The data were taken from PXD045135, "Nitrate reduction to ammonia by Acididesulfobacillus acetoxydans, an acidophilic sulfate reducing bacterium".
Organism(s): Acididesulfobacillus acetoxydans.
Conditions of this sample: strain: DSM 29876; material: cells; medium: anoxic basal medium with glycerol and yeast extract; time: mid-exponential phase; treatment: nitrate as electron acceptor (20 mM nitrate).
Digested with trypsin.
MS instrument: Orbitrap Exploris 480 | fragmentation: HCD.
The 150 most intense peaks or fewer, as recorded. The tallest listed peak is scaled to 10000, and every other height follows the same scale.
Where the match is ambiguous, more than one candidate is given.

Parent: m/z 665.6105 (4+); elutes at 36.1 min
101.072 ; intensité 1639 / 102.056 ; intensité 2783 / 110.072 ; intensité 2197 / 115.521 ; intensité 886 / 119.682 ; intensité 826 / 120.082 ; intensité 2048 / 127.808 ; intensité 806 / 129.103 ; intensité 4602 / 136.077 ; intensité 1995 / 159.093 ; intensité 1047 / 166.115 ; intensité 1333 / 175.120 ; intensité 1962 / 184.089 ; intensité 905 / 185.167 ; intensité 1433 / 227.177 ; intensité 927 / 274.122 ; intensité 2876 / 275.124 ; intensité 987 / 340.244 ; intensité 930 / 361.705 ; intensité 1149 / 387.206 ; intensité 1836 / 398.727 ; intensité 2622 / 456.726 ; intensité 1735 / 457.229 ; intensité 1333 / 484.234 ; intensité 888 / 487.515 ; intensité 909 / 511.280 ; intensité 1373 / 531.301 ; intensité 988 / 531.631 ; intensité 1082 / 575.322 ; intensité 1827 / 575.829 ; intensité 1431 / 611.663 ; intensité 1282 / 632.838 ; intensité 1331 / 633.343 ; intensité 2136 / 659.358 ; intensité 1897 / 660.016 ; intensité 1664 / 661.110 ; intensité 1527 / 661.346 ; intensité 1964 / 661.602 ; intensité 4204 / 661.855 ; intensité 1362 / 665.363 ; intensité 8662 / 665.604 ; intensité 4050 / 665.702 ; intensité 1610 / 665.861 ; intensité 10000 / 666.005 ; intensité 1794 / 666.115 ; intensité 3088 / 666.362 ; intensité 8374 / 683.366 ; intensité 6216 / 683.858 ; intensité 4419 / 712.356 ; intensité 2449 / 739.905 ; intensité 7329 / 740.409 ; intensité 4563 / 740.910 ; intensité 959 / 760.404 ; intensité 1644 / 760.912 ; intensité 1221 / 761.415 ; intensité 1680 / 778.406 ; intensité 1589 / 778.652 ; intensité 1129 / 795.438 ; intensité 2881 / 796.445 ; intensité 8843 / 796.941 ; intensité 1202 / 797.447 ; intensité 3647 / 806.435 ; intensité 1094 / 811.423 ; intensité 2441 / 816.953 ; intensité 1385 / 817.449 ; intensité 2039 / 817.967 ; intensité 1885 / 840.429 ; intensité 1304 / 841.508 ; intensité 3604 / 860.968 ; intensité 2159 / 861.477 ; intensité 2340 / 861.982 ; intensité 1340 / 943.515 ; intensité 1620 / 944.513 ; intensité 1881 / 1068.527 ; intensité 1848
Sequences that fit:
- [Gln->pyro-Glu]-QLTKEEVQELLTDKAVELYDRR 99%
PTMs: cyclisation to pyroglutamate on the N-terminus
Elemental formula: C116H191N31O40
Calculated mass: 2658.3865 Da
Bond coverage: 12 of 21
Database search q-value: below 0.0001
Order not fixed by the main ion series: Q1-E6, A15-E17, L18-D20
Marked peaks:
- y1, 175.120
- y2^2+, 166.115
- y5^2+, 361.705
- y8^2+, 511.280
- y9^2+, 575.322
- y10^2+, 632.838
- y11^2+, 683.366
- y12^2+, 739.905
- y13^2+, 796.445
- y13^3+, 531.301
- y14^2+, 860.968
- b6, 712.356
- b7, 811.423
- b9, 1068.527
- precursor-H2O^4+, 661.110
- precursor-NH3^4+, 661.346
- precursor^4+, 665.604
- imm Q, 101.072
- imm E, 102.056
- imm Y, 136.077
- y13^3+ isotope, 531.631
- precursor-NH3^4+ isotope, 661.602
- precursor-NH3^4+ 2nd isotope, 661.855
- y12^2+ isotope, 740.409
- y12^2+ 2nd isotope, 740.910
- y13^2+ isotope, 796.941
- y14^2+ isotope, 861.477
- y14^2+ 2nd isotope, 861.982